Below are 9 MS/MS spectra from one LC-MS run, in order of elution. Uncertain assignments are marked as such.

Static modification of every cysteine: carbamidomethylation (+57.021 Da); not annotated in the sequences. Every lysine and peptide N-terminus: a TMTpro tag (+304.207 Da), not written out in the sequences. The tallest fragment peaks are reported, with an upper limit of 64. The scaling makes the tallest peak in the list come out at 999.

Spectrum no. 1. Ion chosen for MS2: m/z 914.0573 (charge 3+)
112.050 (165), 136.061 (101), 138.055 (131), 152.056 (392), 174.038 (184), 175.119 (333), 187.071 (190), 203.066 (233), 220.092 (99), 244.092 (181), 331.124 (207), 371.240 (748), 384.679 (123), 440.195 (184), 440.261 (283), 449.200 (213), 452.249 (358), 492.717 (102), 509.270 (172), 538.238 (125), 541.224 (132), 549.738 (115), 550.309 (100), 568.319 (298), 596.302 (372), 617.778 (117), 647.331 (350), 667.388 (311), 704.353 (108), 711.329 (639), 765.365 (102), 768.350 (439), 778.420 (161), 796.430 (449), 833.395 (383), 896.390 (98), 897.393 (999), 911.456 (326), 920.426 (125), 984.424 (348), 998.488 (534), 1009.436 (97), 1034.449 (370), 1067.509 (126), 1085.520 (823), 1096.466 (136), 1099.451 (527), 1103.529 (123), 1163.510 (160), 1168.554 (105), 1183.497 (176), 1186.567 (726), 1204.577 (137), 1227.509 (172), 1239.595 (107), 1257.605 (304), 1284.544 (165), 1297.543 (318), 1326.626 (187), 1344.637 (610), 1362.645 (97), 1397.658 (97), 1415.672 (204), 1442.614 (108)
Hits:
1) M(ox)GSDGESDQASATSSDEVQS(ph)PVR (99%)
Molecular formula: C98[13C]7H172N29[15N]2O50PS | Share of listed intensity explained: 74% | From protein: Cyclin-dependent kinase 16 (Cdk16, Q04735) | Taxon: Mus musculus | Neutral mass: 2739.150 Da
Annotated peaks: 175.119 = y1, 371.240 = y3, 538.238 = y4, 765.365 = y6, 1009.436 = y8, 1096.466 = y9, 1183.497 = y10, 1284.544 = y11, 1442.614 = y13, 452.249 = b1, 509.270 = b2, 596.302 = b3, 711.329 = b4, 768.350 = b5, 897.393 = b6, 984.424 = b7, 1099.451 = b8, 1227.509 = b9, 440.261 = y4-H3PO4, 667.388 = y6-H3PO4, 796.430 = y7-H3PO4, 911.456 = y8-H3PO4, 998.488 = y9-H3PO4, 1085.520 = y10-H3PO4, 1186.567 = y11-H3PO4, 1257.605 = y12-H3PO4, 1344.637 = y13-H3PO4, 1415.672 = y14-H3PO4, 647.331 = b4-CH4SO, 704.353 = b5-CH4SO, 833.395 = b6-CH4SO, 920.426 = b7-CH4SO, 1163.510 = b9-CH4SO, 187.071 = int. GE, 203.066 = int. SD, 244.092 = int. DQ, 331.124 = int. SDQ

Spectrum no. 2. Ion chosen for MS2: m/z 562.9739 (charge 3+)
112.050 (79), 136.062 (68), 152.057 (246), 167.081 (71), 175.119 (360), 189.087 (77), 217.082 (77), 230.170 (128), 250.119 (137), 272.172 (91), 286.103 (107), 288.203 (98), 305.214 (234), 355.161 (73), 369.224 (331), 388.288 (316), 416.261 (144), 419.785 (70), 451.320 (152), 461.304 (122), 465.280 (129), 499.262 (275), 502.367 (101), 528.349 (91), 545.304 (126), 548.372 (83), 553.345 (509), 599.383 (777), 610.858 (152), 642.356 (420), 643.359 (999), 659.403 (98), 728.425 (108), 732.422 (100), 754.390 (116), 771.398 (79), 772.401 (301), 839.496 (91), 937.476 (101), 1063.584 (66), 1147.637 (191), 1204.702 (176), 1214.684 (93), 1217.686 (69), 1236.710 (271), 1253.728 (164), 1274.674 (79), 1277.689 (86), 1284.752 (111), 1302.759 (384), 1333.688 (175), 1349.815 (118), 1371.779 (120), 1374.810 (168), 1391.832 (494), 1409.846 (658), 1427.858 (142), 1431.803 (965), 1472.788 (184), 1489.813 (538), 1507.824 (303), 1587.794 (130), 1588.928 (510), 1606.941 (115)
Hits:
1) KTPTDS(ph)PPR (80%)
2) KTPT(ph)DSPPR (5%)
Too few site-determining ions to place the modification firmly.
From protein: Beta-gamma crystallin domain containing 3 (Crybg3, A0A338P6N4) | Taxon: Mus musculus | Neutral mass: 1685.900 Da
Annotated peaks (top candidate): 175.119 = y1, 272.172 = y2, 369.224 = y3, 419.785 = b2 2+, 610.858 = b6-H3PO4 2+, 305.214 = whole tag

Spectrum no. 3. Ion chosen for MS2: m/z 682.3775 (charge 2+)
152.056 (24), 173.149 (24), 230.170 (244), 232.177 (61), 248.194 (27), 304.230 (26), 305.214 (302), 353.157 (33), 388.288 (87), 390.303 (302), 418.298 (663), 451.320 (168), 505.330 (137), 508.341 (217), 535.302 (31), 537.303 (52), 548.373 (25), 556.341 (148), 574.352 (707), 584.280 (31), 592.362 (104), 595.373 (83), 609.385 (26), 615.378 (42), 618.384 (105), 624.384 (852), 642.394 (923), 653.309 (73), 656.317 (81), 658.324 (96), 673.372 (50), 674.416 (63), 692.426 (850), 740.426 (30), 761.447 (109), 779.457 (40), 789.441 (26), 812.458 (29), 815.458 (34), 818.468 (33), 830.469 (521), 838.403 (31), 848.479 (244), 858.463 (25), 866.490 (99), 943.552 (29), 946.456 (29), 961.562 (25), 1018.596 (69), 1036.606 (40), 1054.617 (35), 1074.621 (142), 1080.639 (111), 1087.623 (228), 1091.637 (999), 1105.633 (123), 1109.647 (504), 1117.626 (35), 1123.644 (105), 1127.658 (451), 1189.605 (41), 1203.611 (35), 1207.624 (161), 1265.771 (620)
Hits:
1) ISS(ph)PSGK (98%)
Molecular formula: C44[13C]14H101N10[15N]4O20P | Share of listed intensity explained: 34% | From protein: AHNAK nucleoprotein (Ahnak, E9Q616) | Taxon: Mus musculus | Neutral mass: 1362.740 Da
Annotated peaks: 451.320 = y1, 508.341 = y2, 595.373 = y3, 692.426 = y4, 946.456 = y6, 418.298 = b1, 505.330 = b2, 674.416 = y4-H2O, 761.447 = y5-H3PO4, 848.479 = y6-H3PO4, 574.352 = b3-H3PO4, 838.403 = b5-H2O, 815.458 = b6-H3PO4, 390.303 = a1, 673.372 = parent-H2O 2+, 305.214 = whole tag

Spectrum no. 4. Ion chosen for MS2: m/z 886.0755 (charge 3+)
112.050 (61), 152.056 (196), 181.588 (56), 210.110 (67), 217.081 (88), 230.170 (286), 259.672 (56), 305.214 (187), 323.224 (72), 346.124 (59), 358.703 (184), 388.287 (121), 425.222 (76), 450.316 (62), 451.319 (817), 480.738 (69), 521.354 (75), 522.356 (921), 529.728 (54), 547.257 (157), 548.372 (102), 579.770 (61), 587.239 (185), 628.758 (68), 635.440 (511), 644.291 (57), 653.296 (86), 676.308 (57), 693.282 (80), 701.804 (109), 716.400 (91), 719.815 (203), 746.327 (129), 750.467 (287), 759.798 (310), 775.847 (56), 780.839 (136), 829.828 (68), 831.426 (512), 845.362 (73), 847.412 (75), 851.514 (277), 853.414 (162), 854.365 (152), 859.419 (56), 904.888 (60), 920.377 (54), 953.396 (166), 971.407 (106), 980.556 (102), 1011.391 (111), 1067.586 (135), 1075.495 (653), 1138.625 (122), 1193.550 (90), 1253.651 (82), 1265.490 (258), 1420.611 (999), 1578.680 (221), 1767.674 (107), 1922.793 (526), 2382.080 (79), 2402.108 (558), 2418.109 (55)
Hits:
1) GRES(ph)DEDTEDASETDLAK (99%)
Molecular formula: C92[13C]14H173N24[15N]4O48P | Share of listed intensity explained: 65% | From protein: Sin3 histone deacetylase corepressor complex component SDS3 (Suds3, Q8BR65) | Taxon: Mus musculus | Neutral mass: 2655.205 Da
Annotated peaks: 451.319 = y1, 522.356 = y2, 635.440 = y3, 750.467 = y4, 851.514 = y5, 980.556 = y6, 1067.586 = y7, 1138.625 = y8, 1253.651 = y9, 259.672 = b2 2+, 529.728 = b6 2+, 587.239 = b7 2+, 759.798 = b10 2+, 1011.391 = b15 2+, 716.400 = b4-H3PO4, 358.703 = b4-H3PO4 2+, 831.426 = b5-H3PO4, 480.738 = b6-H3PO4 2+, 1075.495 = b7-H3PO4, 628.758 = b8-H2O 2+, 653.296 = b9-H3PO4 2+, 693.282 = b9-H2O 2+, 1420.611 = b10-H3PO4, 746.327 = b11-H3PO4 2+, 1578.680 = b12-H3PO4, 829.828 = b12-H2O 2+, 854.365 = b13-H3PO4 2+, 904.888 = b14-H3PO4 2+, 853.414 = parent-H3PO4 3+, 217.081 = int. DT, 346.124 = int. EDT, 305.214 = whole tag

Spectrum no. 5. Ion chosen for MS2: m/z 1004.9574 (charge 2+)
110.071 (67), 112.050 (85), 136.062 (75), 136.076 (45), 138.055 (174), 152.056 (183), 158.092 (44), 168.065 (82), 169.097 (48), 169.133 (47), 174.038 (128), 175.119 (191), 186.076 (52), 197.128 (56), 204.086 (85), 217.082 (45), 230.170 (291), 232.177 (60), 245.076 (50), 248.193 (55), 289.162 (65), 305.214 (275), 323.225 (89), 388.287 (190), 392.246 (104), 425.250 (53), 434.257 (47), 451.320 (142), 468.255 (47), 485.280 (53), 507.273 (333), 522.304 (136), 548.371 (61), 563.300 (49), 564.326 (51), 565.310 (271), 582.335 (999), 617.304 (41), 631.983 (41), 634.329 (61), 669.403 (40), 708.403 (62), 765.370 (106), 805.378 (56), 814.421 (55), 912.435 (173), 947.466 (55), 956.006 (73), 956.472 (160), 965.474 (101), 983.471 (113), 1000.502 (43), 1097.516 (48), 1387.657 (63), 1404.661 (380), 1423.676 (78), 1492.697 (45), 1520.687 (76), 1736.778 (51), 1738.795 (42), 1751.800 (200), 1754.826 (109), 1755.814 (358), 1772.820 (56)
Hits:
1) SDGSNFANYS(ph)PPVNR (99%)
Molecular formula: C77[13C]7H127N22[15N]2O31P | Share of listed intensity explained: 45% | From protein: AMSH-like protease (Stambpl1, Q76N33) | Taxon: Mus musculus | Neutral mass: 2007.900 Da
Annotated peaks: 175.119 = y1, 289.162 = y2, 485.280 = y4, 582.335 = y5, 392.246 = b1, 507.273 = b2, 765.370 = b5, 912.435 = b6, 983.471 = b7, 1097.516 = b8, 158.092 = y1-NH3, 468.255 = y4-NH3, 565.310 = y5-NH3, 814.421 = y7-H3PO4, 1404.661 = y13-H3PO4, 169.133 = int. PV-CO, 197.128 = int. PV, 136.076 = immonium Y, 305.214 = whole tag

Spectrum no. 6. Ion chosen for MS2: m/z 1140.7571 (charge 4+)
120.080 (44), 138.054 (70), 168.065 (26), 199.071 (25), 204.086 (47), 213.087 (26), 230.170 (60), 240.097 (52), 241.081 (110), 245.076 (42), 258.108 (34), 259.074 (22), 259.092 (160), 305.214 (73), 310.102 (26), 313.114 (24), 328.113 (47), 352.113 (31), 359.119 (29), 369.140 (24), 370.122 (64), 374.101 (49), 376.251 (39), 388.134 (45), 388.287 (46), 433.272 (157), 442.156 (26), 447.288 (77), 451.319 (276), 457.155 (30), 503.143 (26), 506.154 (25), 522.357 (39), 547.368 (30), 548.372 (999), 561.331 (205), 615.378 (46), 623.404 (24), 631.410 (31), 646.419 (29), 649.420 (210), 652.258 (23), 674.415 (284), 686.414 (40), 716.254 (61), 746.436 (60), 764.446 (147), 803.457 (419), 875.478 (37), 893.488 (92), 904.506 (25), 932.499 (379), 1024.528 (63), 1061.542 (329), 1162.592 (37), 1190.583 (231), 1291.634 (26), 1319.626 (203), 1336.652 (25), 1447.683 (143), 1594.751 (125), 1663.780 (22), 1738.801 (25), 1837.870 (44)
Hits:
1) QQLEEEEEQFSGVQM(ox)DENVLNANS(ph)EEEMEDTPK (95%)
Molecular formula: C173[13C]14H294N43[15N]4O78PS2 | Share of listed intensity explained: 84% | From protein: DnaJ homolog subfamily C member 21 (Dnajc21, E9Q8D0) | Taxon: Mus musculus | Neutral mass: 4558.999 Da
Annotated peaks: 451.319 = y1, 548.372 = y2, 649.420 = y3, 764.446 = y4, 893.488 = y5, 1024.528 = y6, 433.272 = b1, 561.331 = b2, 674.415 = b3, 803.457 = b4, 932.499 = b5, 1061.542 = b6, 1190.583 = b7, 1319.626 = b8, 1447.683 = b9, 1594.751 = b10, 1738.801 = b12, 1837.870 = b13, 631.410 = y3-H2O, 746.436 = y4-H2O, 875.478 = y5-H2O, 1663.780 = b11-H2O, 646.419 = a3, 904.506 = a5, 1162.592 = a7, 1291.634 = a8, 240.097 = int. EQ-H2O, 241.081 = int. EE-H2O, 245.076 = int. DE, 258.108 = int. EQ, 259.092 = int. EE, 359.119 = int. DEN, 370.122 = int. EEE-H2O, 388.134 = int. EEE, 506.154 = int. M(ox)DEN, 120.080 = immonium F, 305.214 = whole tag

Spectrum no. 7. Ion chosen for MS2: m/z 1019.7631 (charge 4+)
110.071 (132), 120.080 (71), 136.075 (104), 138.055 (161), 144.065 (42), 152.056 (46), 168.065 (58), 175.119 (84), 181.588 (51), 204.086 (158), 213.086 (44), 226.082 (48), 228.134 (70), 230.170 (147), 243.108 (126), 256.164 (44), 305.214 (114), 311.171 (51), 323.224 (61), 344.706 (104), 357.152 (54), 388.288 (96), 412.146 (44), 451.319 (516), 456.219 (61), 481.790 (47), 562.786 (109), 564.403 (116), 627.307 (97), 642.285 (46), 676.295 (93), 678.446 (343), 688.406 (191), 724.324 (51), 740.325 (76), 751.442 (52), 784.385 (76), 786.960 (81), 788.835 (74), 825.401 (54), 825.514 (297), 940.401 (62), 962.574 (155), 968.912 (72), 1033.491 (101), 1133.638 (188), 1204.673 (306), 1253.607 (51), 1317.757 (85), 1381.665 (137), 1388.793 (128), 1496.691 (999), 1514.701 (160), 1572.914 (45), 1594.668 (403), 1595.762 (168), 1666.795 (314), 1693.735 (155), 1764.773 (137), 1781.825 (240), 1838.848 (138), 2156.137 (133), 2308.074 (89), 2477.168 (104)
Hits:
1) SRAS(ph)GSYEEQDVANGINQNVALAIAGNHFNLK (65%)
2) S(ph)RASGSYEEQDVANGINQNVALAIAGNHFNLK (30%)
Too few site-determining ions to place the modification firmly.
From protein: Dedicator of cytokinesis protein 8 (Dock8, Q8C147) | Taxon: Mus musculus | Neutral mass: 4075.023 Da
Annotated peaks (top candidate): 451.319 = y1, 564.403 = y2, 678.446 = y3, 825.514 = y4, 962.574 = y5, 481.790 = y5 2+, 1133.638 = y7, 1204.673 = y8, 1317.757 = y9, 1388.793 = y10, 751.442 = y11 2+, 1572.914 = y12, 786.960 = y12 2+, 676.295 = b9 2+, 740.325 = b10 2+, 1594.668 = b11, 1693.735 = b12, 1764.773 = b13, 688.406 = b4-H3PO4, 344.706 = b4-H3PO4 2+, 562.786 = b8-H3PO4 2+, 1253.607 = b9-H3PO4, 627.307 = b9-H3PO4 2+, 1381.665 = b10-H3PO4, 1496.691 = b11-H3PO4, 788.835 = b11-H2O 2+, 1595.762 = b12-H3PO4, 1666.795 = b13-H3PO4, 228.134 = int. IN, 243.108 = int. NQ, 256.164 = int. ALA, 357.152 = int. NQN, 456.219 = int. NQNV, 110.071 = immonium H, 120.080 = immonium F, 136.075 = immonium Y, 305.214 = whole tag

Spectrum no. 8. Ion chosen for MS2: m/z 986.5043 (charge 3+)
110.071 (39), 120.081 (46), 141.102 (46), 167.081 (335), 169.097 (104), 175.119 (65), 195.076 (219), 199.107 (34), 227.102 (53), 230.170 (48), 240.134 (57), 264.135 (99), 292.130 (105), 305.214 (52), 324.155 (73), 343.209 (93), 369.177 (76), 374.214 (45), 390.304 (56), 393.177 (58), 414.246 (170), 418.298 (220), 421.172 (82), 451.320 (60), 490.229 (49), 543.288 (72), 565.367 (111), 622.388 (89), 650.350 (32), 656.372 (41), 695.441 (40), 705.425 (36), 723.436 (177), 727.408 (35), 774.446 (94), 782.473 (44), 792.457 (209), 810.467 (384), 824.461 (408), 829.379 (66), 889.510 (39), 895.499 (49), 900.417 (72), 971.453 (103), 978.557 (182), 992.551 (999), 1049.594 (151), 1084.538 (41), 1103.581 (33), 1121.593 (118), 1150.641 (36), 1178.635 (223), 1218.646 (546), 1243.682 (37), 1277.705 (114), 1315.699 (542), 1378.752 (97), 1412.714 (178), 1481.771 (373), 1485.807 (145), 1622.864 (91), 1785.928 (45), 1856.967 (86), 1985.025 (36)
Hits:
1) LFGTSPAAEVTPS(ph)PPEPAPALEAPAR (99%)
Molecular formula: C124[13C]7H207N30[15N]2O43P | Share of listed intensity explained: 75% | From protein: Rab-like protein 6 (Rabl6, Q5U3K5) | Taxon: Mus musculus | Neutral mass: 2956.491 Da
Annotated peaks: 175.119 = y1, 343.209 = y3, 414.246 = y4, 543.288 = y5, 656.372 = y6, 727.408 = y7, 824.461 = y8, 895.499 = y9, 992.551 = y10, 1121.593 = y11, 1218.646 = y12, 1315.699 = y13, 418.298 = b1, 565.367 = b2, 622.388 = b3, 723.436 = b4, 810.467 = b5, 978.557 = b7, 1049.594 = b8, 1178.635 = b9, 1277.705 = b10, 1378.752 = b11, 1103.581 = y11-H2O, 1481.771 = y15-H3PO4, 705.425 = b4-H2O, 792.457 = b5-H2O, 889.510 = b6-H2O, 390.304 = a1, 695.441 = a4, 782.473 = a5, 1150.641 = a9, 141.102 = int. PA-CO, 169.097 = int. PA, 199.107 = int. TP, 227.102 = int. PE, 240.134 = int. PAA, 324.155 = int. PPE, 369.177 = int. PAAE, 393.177 = int. FGTS, 120.081 = immonium F, 305.214 = whole tag

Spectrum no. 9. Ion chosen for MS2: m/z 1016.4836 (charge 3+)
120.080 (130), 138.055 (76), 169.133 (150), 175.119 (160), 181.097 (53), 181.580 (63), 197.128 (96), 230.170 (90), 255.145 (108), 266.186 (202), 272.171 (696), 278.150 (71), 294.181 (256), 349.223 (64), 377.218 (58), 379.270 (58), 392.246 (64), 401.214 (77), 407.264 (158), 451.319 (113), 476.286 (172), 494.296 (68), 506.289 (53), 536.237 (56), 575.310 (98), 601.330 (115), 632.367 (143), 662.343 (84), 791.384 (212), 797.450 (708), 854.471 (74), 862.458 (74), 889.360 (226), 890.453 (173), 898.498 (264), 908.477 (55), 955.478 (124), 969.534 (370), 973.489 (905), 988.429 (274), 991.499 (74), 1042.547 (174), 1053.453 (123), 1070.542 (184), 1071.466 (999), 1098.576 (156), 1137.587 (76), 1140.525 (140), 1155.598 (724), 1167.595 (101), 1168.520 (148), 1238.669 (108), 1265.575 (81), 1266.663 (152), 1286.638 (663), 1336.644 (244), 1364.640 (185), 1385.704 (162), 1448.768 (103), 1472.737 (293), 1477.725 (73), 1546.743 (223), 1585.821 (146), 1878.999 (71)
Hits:
1) SNS(ph)SEVT(ph)PPVLSVMGEATPVSIEPR (60%)
2) SNSS(ph)EVT(ph)PPVLSVMGEATPVSIEPR (40%)
Too few site-determining ions to place the modification firmly.
From protein: Mitotic deacetylase associated SANT domain protein (Mideas, E9Q2I4) | Taxon: Mus musculus | Neutral mass: 3046.429 Da
Annotated peaks (top candidate): 175.119 = y1, 272.171 = y2, 401.214 = y3, 601.330 = y5, 797.450 = y7, 898.498 = y8, 969.534 = y9, 1098.576 = y10, 1155.598 = y11, 1286.638 = y12, 1385.704 = y13, 1472.737 = y14, 1585.821 = y15, 1878.999 = y18, 392.246 = b1, 506.289 = b2, 889.360 = b5, 988.429 = b6, 255.145 = y2-NH3, 1137.587 = y11-H2O, 575.310 = b3-H3PO4, 662.343 = b4-H3PO4, 791.384 = b5-H3PO4, 890.453 = b6-H3PO4, 1071.466 = b7-H3PO4, 1168.520 = b8-H3PO4, 1265.575 = b9-H3PO4, 1364.640 = b10-H3PO4, 1477.725 = b11-H3PO4, 169.133 = int. PV-CO, 197.128 = int. PV, 294.181 = int. PPV, 407.264 = int. PPVL, 494.296 = int. PPVLS

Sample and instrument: Sample source (organism): Mus musculus. Recorded for this sample: material: chondrocytes; extract: phosphopeptide enriched (Fe-NTA); fraction: 02. Digested with trypsin. MS used: Orbitrap Fusion Lumos.